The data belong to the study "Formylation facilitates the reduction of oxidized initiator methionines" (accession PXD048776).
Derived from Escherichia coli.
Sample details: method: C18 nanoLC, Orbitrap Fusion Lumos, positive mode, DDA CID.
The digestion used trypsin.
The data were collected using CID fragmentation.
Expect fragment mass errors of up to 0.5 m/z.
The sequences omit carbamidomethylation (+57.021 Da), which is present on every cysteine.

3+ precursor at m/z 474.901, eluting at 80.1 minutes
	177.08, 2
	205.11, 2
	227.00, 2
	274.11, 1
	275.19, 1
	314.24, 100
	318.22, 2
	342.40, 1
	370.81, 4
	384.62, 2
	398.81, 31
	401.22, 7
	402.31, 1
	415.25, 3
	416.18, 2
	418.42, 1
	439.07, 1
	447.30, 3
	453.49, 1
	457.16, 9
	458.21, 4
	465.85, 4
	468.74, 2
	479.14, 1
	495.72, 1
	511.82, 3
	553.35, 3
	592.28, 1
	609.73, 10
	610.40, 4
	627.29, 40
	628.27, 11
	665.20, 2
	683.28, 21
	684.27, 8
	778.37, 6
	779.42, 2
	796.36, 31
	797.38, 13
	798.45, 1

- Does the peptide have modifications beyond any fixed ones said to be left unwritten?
  No modification to report.

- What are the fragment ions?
  y3 at 401.22, y5 at 627.29, y5²⁺ at 314.24, y6²⁺ at 370.81, y9²⁺ at 553.35, y10²⁺ at 609.73, b2 at 205.11, b3 at 318.22, b7 at 796.36, b7²⁺ at 398.81, b8²⁺ at 447.30, b9²⁺ at 511.82, b4-H2O at 415.25, b7-H2O at 778.37, b6 or y11²⁺ at 683.28, y3 isotope at 402.31, y5 isotope at 628.27, b7-H2O isotope at 779.42, b7 isotope at 797.38

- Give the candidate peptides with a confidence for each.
  GFLDSYIPEPER (confident)

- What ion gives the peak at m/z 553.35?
  The signal at m/z 553.35 is annotated y9²⁺: the last 9 residues (DSYIPEPER), charge 2+.

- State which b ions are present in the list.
  b2, b3, b7, b8 and b9.

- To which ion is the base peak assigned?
  Ion y5²⁺ is the peak at m/z 314.24: the last 5 residues (PEPER), charge 2+.